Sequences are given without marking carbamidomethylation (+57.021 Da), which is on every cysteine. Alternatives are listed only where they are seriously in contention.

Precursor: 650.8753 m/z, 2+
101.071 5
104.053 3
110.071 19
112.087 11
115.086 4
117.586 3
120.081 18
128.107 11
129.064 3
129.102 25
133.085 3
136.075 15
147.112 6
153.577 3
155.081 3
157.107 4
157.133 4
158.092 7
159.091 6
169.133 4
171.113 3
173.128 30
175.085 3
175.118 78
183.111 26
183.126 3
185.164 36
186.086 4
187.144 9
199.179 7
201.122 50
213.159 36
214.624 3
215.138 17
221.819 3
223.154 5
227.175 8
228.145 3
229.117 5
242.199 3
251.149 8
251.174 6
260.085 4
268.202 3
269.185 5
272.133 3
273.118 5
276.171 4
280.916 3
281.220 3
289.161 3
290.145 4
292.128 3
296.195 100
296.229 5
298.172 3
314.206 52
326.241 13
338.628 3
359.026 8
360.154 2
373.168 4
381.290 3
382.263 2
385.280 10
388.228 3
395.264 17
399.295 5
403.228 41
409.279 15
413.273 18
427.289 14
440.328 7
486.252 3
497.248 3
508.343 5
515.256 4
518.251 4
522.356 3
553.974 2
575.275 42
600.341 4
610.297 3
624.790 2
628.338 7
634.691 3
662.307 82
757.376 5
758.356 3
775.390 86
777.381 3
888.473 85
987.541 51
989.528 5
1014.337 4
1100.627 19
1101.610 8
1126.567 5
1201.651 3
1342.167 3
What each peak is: 112.087 (R-NH3 immonium) | 157.107 (y_1-H2O) | 158.092 (y_1-NH3) | 173.128 (a_2) | 175.118 (y_1) | 183.111 (b_2-H2O) | 185.164 (int(IV-CO)) | 187.144 (int(TI-CO)) | 199.179 (int(LL-CO)) | 201.122 (b_2) | 213.159 (int(IV)) | 215.138 (int(TI)) | 227.175 (int(LL)) | 229.117 (int(DL)) | 260.085 (int(SGD)) | 272.133 (y_2-H2O) | 273.118 (y_2-NH3) | 290.145 (y_2) | 296.195 (b_3-H2O) | 314.206 (b_3) | 326.241 (int(IVL)) | 373.168 (int(LSGD)) | 385.280 (a_4) | 395.264 (b_4-H2O) | 403.228 (y_3) | 413.273 (b_4) | 427.289 (int(TIVL)) | 508.343 (b_5-H2O) | 518.251 (y_4) | 575.275 (y_5) | 662.307 (y_6) | 757.376 (y_7-H2O) | 775.390 (y_7) | 888.473 (y_8) | 987.541 (y_9) | 1100.627 (y_10)
Likeliest peptide: VTIVLLSGDLDR
Assignment confidence: 0.99
Mods: none; Calculated monoisotopic mass: 1299.7398 Da; Error: -2.9 ppm; Share of listed intensity explained: 75%; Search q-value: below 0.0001; Species: Nitrospira moscoviensis

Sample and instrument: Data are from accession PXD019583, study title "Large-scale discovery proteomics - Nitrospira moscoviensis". Sample: Nitrospira moscoviensis. Recorded for this sample: run type: fraction series; strain: M-1; genome: NZ_CP011801.1; material: cells; medium: NOB mineral salts medium with nitrite; setting: membrane bioreactor, steady state; extract: soluble protein fraction, high pH reversed-phase fractionated; fraction: high pH fraction 8. Proteolysis: trypsin. Data acquired on Q Exactive.